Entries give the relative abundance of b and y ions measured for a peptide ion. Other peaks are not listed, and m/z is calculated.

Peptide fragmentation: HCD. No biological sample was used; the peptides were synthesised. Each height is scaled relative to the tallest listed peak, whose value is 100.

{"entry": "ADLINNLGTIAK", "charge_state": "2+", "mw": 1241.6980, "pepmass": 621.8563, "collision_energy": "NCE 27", "peak_list": [[147.113, 5, "y1"], [187.071, 7, "b2"], [218.150, 11, "y2"], [300.155, 61, "b3"], [331.234, 5, "y3"], [413.239, 9, "b4"], [432.282, 5, "y4"], [472.282, 5, "y9 2+"], [489.303, 25, "y5"], [527.282, 2, "b5"], [528.824, 9, "y10 2+"], [602.387, 12, "y6"], [641.325, 2, "b6"], [716.430, 19, "y7"], [754.409, 3, "b7"], [830.473, 100, "y8"], [943.557, 33, "y9"], [1056.641, 5, "y10"]]}

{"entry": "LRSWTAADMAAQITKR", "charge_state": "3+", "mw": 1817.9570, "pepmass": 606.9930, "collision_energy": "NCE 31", "peak_list": [[175.119, 25, "y1"], [259.176, 2, "y4 2+"], [270.192, 2, "b2"], [303.214, 5, "y2"], [323.206, 10, "y5 2+"], [358.724, 27, "y6 2+"], [393.716, 8, "b7 2+"], [394.243, 20, "y7 2+"], [404.262, 38, "y3"], [451.230, 38, "b8 2+"], [459.763, 22, "y8 2+"], [516.750, 12, "b9 2+"], [517.277, 12, "y9 2+"], [517.346, 48, "y4"], [543.304, 5, "b4"], [552.269, 10, "b10 2+"], [587.787, 5, "b11 2+"], [588.314, 5, "y11 2+"], [644.352, 15, "b5"], [645.404, 60, "y5"], [715.389, 27, "b6"], [716.441, 83, "y6"], [775.393, 2, "y14 2+"], [786.426, 18, "b7"], [787.478, 60, "y7"], [901.453, 100, "b8"], [918.519, 12, "y8"], [1032.493, 22, "b9"], [1103.530, 12, "b10"], [1174.567, 10, "b11"], [1302.626, 2, "b12"]]}

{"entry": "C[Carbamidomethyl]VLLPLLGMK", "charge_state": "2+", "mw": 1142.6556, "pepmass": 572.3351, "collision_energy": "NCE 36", "peak_list": [[147.113, 13, "y1"], [260.106, 66, "b2"], [278.153, 2, "y2"], [329.701, 4, "y6 2+"], [335.175, 27, "y3"], [373.190, 24, "b3"], [448.259, 28, "y4"], [561.343, 4, "y5"], [658.396, 100, "y6"], [771.480, 31, "y7"], [884.564, 46, "y8"], [983.632, 3, "y9"]]}

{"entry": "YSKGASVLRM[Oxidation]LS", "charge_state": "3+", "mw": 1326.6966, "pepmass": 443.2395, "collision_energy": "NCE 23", "peak_list": [[106.050, 68, "y1"], [219.134, 15, "y2"], [251.103, 5, "b2"], [254.132, 1, "b5 2+"], [297.648, 7, "b6 2+"], [318.181, 20, "y5 2+"], [347.182, 10, "b7 2+"], [366.169, 2, "y3"], [367.715, 8, "y6 2+"], [379.198, 3, "b3"], [403.724, 3, "b8 2+"], [411.231, 2, "y7 2+"], [481.775, 12, "b9 2+"], [507.256, 7, "b5"], [522.270, 52, "y4"], [539.308, 7, "y10 2+"], [555.292, 100, "b10 2+"], [582.824, 29, "y11 2+"], [594.288, 41, "b6"], [611.834, 84, "b11 2+"], [635.354, 77, "y5"], [693.357, 31, "b7"], [734.423, 5, "y6"]]}

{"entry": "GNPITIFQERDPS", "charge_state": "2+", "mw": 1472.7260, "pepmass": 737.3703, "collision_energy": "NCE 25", "peak_list": [[172.072, 11, "b2"], [203.103, 26, "y2"], [269.124, 30, "b3"], [318.130, 8, "y3"], [382.208, 19, "b4"], [474.231, 11, "y4"], [483.256, 13, "b5"], [546.770, 2, "y9 2+"], [596.340, 7, "b6"], [603.273, 18, "y5"], [636.323, 2, "b11 2+"], [651.838, 100, "y11 2+"], [731.332, 22, "y6"], [743.409, 3, "b7"], [871.467, 1, "b8"], [878.400, 65, "y7"], [991.484, 30, "y8"], [1000.510, 1, "b9"], [1092.532, 77, "y9"], [1156.611, 5, "b10"], [1205.616, 6, "y10"], [1271.638, 10, "b11"], [1302.669, 6, "y11"]]}

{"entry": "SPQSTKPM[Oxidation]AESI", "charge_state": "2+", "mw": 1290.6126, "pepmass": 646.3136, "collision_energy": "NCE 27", "peak_list": [[132.102, 14, "y1"], [185.092, 34, "b2"], [219.134, 84, "y2"], [313.151, 15, "b3"], [348.177, 9, "y3"], [400.183, 19, "b4"], [419.214, 6, "y4"], [472.729, 12, "b9 2+"], [501.230, 17, "b5"], [537.250, 100, "b10 2+"], [554.271, 18, "y10 2+"], [580.766, 67, "b11 2+"], [602.798, 74, "y11 2+"], [629.325, 27, "b6"], [663.302, 48, "y6"], [791.397, 23, "y7"], [873.413, 16, "b8"], [892.444, 27, "y8"], [944.451, 14, "b9"], [979.477, 87, "y9"], [1073.493, 74, "b10"], [1107.535, 44, "y10"], [1160.525, 12, "b11"]]}

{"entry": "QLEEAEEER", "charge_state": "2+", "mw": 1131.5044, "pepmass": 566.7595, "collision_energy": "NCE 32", "peak_list": [[175.119, 21, "y1"], [242.150, 15, "b2"], [304.162, 32, "y2"], [371.193, 4, "b3"], [433.204, 29, "y3"], [562.247, 39, "y4"], [633.284, 70, "y5"], [762.326, 58, "y6"], [891.369, 100, "y7"], [1004.453, 11, "y8"]]}

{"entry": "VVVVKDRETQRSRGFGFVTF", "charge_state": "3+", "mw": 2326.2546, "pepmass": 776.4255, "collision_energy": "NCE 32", "peak_list": [[166.086, 75, "y1"], [199.144, 75, "b2"], [267.134, 75, "y2"], [298.213, 50, "b3"], [640.403, 50, "b6"], [701.865, 50, "y12 2+"], [844.437, 100, "y14 2+"]]}

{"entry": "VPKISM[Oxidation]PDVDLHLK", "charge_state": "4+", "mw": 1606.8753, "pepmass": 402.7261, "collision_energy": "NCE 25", "peak_list": [[147.113, 7, "y1"], [197.128, 3, "b2"], [199.132, 3, "y3 2+"], [255.674, 21, "y4 2+"], [260.197, 11, "y2"], [312.843, 8, "y8 3+"], [313.187, 4, "y5 2+"], [336.691, 3, "b6 2+"], [362.721, 6, "y6 2+"], [397.256, 9, "y3"], [420.235, 2, "y7 2+"], [442.731, 8, "b8 2+"], [468.761, 64, "y8 2+"], [471.259, 3, "y12 3+"], [503.610, 100, "y13 3+"], [510.340, 14, "y4"], [542.279, 4, "y9 2+"], [585.795, 2, "y10 2+"], [625.367, 36, "y5"], [642.337, 9, "y11 2+"], [672.375, 1, "b6"], [706.384, 11, "y12 2+"], [724.435, 30, "y6"], [839.462, 13, "y7"], [936.515, 34, "y8"]]}